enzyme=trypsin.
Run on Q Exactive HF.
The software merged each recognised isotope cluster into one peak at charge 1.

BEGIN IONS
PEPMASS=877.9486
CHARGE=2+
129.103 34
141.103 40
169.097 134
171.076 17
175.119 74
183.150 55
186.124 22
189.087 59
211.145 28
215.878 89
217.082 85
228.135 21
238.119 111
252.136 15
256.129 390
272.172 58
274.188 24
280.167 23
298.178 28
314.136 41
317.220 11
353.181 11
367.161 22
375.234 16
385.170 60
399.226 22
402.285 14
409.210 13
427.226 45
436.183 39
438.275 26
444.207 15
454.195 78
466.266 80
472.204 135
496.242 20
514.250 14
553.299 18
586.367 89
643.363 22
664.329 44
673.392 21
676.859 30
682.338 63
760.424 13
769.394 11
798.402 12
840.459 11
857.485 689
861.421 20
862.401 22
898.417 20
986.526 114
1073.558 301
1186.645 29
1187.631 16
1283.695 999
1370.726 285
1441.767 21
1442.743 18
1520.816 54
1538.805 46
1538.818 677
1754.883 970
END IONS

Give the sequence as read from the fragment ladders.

The precursor, m/z 877.9486 with charge state 2+, has neutral mass 1753.883 Da.

y ladder (C-terminus first), start = water + proton (19.018):
y1 175.119: +156.101 = R
y2 274.188: +99.069 = V
y3 402.285: +128.097 = K
y5 586.367: +184.082 = a gap that fits P + S (order open)
y7 760.424: +174.057 = possibly S + S
y8 857.485: +97.061 = P
y9 986.526: +129.041 = E
y10 1073.558: +87.032 = S
y11 1186.645: +113.087 = L/I
y12 1283.695: +97.050 = P
y13 1370.726: +87.031 = S
y14 1441.767: +71.041 = A
y15 1538.818: +97.051 = P
Delta (MH+ - last y): 216.07 = a gap that fits D + T, or E + S (order open)

From the N-terminus, the b series, with one proton (1.007) as its origin:
b2 217.082: +216.075 = a gap that fits D + T, or E + S (order open)
b3 314.136: +97.054 = P
b4 385.170: +71.034 = A
b5 472.204: +87.034 = S
b7 682.338: +210.134 = a gap that fits L/I + P (order open)
b9 898.417: +216.079 = a gap that fits D + T, or E + S (order open)

The steps fix [gap 216.075]PASPLSEP[gap 174.057][gap 184.082]KVR, where a mass stands for residues that they leave open. Read L as L or I.

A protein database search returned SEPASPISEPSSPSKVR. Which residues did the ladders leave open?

216.075: SE, 216.075 by calculation
174.057: SS, 174.064 by calculation
184.082: PS, 184.085 by calculation
Its calculated mass is 1753.885 Da, and the precursor gives 1753.883.

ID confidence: 0.99
Fragment ions: 141.103 is int PA-CO; 169.097 is int PA; 175.119 is y1+; 183.150 is int PI-CO; 189.087 is a2+; 211.145 is int PI; 217.082 is b2+; 238.119 is int PAS-H2O; 256.129 is int PAS; 274.188 is y2+; 280.167 is int SPI-H2O; 298.178 is int SPI; 314.136 is b3+; 353.181 is int PASP; 367.161 is b4-H2O+; 385.170 is b4+; 402.285 is y3+; 444.207 is a5+; 454.195 is b5-H2O+; 466.266 is int PASPI; 472.204 is b5+; 553.299 is int PASPIS; 586.367 is y5+; 664.329 is b7-H2O+; 676.859 is y13-H2O++; 682.338 is b7+; 760.424 is y7+; 840.459 is y8-NH3+; 857.485 is y8+; 898.417 is b9+; 986.526 is y9+; 1073.558 is y10+; 1186.645 is y11+; 1283.695 is y12+; 1370.726 is y13+; 1441.767 is y14+; 1520.816 is y15-H2O+; 1538.818 is y15+; 1754.883 is parent+